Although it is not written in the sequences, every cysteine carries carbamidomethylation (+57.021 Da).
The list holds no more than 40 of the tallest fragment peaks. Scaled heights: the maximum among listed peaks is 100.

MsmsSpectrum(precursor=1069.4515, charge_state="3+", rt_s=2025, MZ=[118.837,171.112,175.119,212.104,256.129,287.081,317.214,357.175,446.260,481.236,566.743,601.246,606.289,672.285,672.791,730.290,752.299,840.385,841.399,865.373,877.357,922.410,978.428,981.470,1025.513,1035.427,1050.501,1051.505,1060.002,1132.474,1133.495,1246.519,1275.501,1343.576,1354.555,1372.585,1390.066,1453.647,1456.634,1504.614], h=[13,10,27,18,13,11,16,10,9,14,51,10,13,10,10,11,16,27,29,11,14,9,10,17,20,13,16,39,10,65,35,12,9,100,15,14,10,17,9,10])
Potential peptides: no confident match

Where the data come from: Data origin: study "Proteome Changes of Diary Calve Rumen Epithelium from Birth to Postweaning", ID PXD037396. The sample was prepared from Bos taurus. Experimental condition: strain: Holstein; material: rumen epithelium. Digested with trypsin. The instrument in this experiment was Q Exactive HF; ions were fragmented by HCD.